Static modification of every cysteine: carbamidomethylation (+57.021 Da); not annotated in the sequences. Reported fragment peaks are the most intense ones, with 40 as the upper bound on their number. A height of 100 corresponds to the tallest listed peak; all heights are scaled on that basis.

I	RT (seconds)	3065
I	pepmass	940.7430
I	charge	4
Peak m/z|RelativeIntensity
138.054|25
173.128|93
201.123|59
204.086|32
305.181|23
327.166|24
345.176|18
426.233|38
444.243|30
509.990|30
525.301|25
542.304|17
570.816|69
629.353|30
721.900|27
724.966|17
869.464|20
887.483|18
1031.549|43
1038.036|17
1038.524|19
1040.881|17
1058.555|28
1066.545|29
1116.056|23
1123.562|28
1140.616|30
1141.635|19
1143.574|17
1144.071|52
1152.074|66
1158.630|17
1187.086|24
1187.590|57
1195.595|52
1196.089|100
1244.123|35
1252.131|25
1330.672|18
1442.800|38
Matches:
1. TVGSVVSSVALTGVLSGNGGTNVNM(+15.99)PVSKPTSWAAIASK | 0.90
PTMs: oxidation on M25
Error: -2.2 ppm
Precursor neutral mass: 3758.943 Da
Peaks accounted for:
mz,ion
1196.089,y24(2+)+i
173.128,a2
1152.074,y23(2+)
201.123,b2
1187.590,y24-17(2+)+i
1195.595,y24(2+)
1031.549,y10
1442.800,y14
426.233,b5-18
444.243,b5
1140.616,b13-18
1066.545,y21(2+)
1123.562,y22(2+)
721.900,y14(2+)
525.301,b6-18
1252.131,y25(2+)
327.166,b4-18
1187.086,y24-17(2+)
305.181,y3
869.464,b10-18
1141.635,y11-18
887.483,b10
345.176,b4
1038.036,y20(2+)
1158.630,b13

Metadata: The sample was prepared from Homo sapiens. Proteolysis: trypsin. Acquired with HCD fragmentation.